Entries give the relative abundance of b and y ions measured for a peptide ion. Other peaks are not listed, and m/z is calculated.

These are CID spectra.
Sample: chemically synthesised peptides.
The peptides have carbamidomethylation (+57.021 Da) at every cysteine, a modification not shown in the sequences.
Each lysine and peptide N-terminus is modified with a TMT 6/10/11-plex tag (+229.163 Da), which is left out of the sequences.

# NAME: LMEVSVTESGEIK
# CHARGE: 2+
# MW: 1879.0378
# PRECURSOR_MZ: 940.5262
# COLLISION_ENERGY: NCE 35
MZ | intensity | assignment
:-: | :-: | :-:
603.337 | 1.00 | b3+
992.546 | 0.84 | y7+
1178.647 | 0.81 | y9+
762.456 | 0.62 | y5+
702.406 | 0.60 | b4+
789.438 | 0.51 | b5+
1277.715 | 0.43 | y10+
1391.693 | 0.37 | b11+
489.360 | 0.35 | y2+
376.276 | 0.34 | y1+
888.506 | 0.30 | b6+
1118.596 | 0.30 | b8+
891.498 | 0.29 | y6+
1537.798 | 0.29 | y12+
1091.615 | 0.28 | y8+
474.295 | 0.25 | b2+
675.424 | 0.25 | y4+
343.254 | 0.24 | b1+
989.554 | 0.24 | b7+
1406.758 | 0.24 | y11+
1504.777 | 0.23 | b12+
1205.629 | 0.14 | b9+
703.882 | 0.13 | y11++
618.402 | 0.06 | y3+
1262.650 | 0.04 | b10+
446.253 | 0.03 | y6++
//

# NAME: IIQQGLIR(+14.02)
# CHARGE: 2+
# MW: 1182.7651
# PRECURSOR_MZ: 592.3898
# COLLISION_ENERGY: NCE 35
MZ | intensity | assignment
:-: | :-: | :-:
841.525 | 1.00 | y7+
882.561 | 0.74 | b6+
995.645 | 0.64 | b7+
343.254 | 0.45 | b1+
769.477 | 0.38 | b5+
728.441 | 0.34 | y6+
456.338 | 0.27 | b2+
584.397 | 0.22 | b3+
189.135 | 0.18 | y1+
712.456 | 0.13 | b4+
472.324 | 0.10 | y4+
600.383 | 0.06 | y5+
415.303 | 0.02 | y3+
//

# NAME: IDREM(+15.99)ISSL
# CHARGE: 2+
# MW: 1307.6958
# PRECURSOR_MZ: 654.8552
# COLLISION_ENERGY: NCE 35
MZ | intensity | assignment
:-: | :-: | :-:
566.285 | 1.00 | y5+
458.281 | 0.44 | b2+
589.308 | 0.33 | b8++
614.382 | 0.33 | b3+
545.792 | 0.22 | b7++
851.429 | 0.22 | y7+
372.216 | 0.11 | b4++
502.276 | 0.11 | b6++
//

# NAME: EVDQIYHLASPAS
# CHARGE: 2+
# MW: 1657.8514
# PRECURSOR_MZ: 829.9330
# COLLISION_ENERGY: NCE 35
MZ | intensity | assignment
:-: | :-: | :-:
557.790 | 1.00 | b7++
649.851 | 0.93 | b9++
614.332 | 0.91 | b8++
693.367 | 0.80 | b10++
977.514 | 0.51 | b6+
777.412 | 0.50 | b12++
543.783 | 0.38 | y10++
573.308 | 0.28 | b3+
814.451 | 0.20 | b5+
1114.573 | 0.20 | b7+
1298.694 | 0.16 | b9+
545.293 | 0.14 | y6+
682.352 | 0.13 | y7+
741.893 | 0.11 | b11++
1086.558 | 0.11 | y10+
1227.657 | 0.11 | b8+
701.367 | 0.09 | b4+
1385.726 | 0.09 | b10+
650.830 | 0.07 | y12++
274.140 | 0.05 | y3+
361.172 | 0.05 | y4+
845.415 | 0.04 | y8+
359.213 | 0.03 | b1+
458.281 | 0.03 | b2+
958.499 | 0.01 | y9+
1201.585 | 0.01 | y11+
1300.653 | 0.01 | y12+
//

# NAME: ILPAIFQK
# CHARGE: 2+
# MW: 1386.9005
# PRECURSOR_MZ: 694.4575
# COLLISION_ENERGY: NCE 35
MZ | intensity | assignment
:-: | :-: | :-:
932.577 | 1.00 | y6+
456.338 | 0.60 | b2+
343.254 | 0.45 | b1+
1045.661 | 0.31 | y7+
651.403 | 0.21 | y3+
376.276 | 0.12 | y1+
737.512 | 0.10 | b5+
504.334 | 0.08 | y2+
624.428 | 0.08 | b4+
523.334 | 0.06 | y7++
764.487 | 0.06 | y4+
1012.639 | 0.06 | b7+
884.581 | 0.04 | b6+
466.792 | 0.03 | y6++
835.524 | 0.03 | y5+
//

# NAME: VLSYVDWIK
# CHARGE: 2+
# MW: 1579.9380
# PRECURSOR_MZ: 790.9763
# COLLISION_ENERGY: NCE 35
MZ | intensity | assignment
:-: | :-: | :-:
675.439 | 1.00 | y3+
906.513 | 0.85 | b6+
376.276 | 0.26 | y1+
1252.714 | 0.20 | y8+
1139.630 | 0.18 | y7+
329.239 | 0.17 | b1+
692.418 | 0.17 | b4+
442.323 | 0.14 | b2+
529.355 | 0.14 | b3+
889.534 | 0.13 | y5+
1205.677 | 0.12 | b8+
1052.598 | 0.11 | y6+
1092.593 | 0.11 | b7+
489.360 | 0.10 | y2+
//

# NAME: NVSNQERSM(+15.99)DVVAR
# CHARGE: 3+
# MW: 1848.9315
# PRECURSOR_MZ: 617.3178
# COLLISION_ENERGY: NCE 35
MZ | intensity | assignment
:-: | :-: | :-:
703.830 | 1.00 | b10++
444.293 | 0.83 | y4+
443.282 | 0.33 | b2+
802.899 | 0.33 | b12++
838.417 | 0.33 | b13++
559.320 | 0.17 | y5+
753.364 | 0.17 | b11++
//

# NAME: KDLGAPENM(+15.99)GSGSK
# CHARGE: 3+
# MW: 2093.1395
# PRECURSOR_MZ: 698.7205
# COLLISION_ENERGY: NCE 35
MZ | intensity | assignment
:-: | :-: | :-:
576.282 | 1.00 | y9++
472.302 | 0.89 | b5++
943.598 | 0.89 | b5+
351.731 | 0.78 | b2++
664.383 | 0.67 | y5+
520.329 | 0.56 | y3+
585.350 | 0.44 | b7++
642.372 | 0.44 | b8++
436.784 | 0.22 | b4++
463.308 | 0.22 | y2+
607.361 | 0.22 | y4+
715.889 | 0.22 | b9++
787.916 | 0.22 | b11++
1151.556 | 0.22 | y9+
376.276 | 0.11 | y1+
408.273 | 0.11 | b3++
744.400 | 0.11 | b10++
811.418 | 0.11 | y6+
872.561 | 0.11 | b4+
925.461 | 0.11 | y7+
1392.699 | 0.11 | y12+
//

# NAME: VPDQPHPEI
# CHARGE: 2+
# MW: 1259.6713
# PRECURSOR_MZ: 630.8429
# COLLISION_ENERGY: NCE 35
MZ | intensity | assignment
:-: | :-: | :-:
903.489 | 1.00 | b6+
541.318 | 0.79 | b3+
565.296 | 0.56 | b8++
358.197 | 0.44 | y3+
669.377 | 0.42 | b4+
452.248 | 0.26 | b6++
932.447 | 0.24 | y8+
329.239 | 0.20 | b1+
720.367 | 0.15 | y6+
592.309 | 0.12 | y5+
495.256 | 0.10 | y4+
500.774 | 0.07 | b7++
766.430 | 0.04 | b5+
//

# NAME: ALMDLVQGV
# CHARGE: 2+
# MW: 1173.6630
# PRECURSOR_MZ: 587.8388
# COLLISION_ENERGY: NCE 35
MZ | intensity | assignment
:-: | :-: | :-:
872.511 | 1.00 | b6+
773.443 | 0.51 | b5+
303.166 | 0.41 | y3+
874.470 | 0.20 | y8+
1000.570 | 0.16 | b7+
402.235 | 0.09 | y4+
545.332 | 0.09 | b3+
660.359 | 0.06 | b4+
414.291 | 0.03 | b2+
515.319 | 0.03 | y5+
1057.591 | 0.03 | b8+
175.108 | 0.01 | y2+
630.346 | 0.01 | y6+
//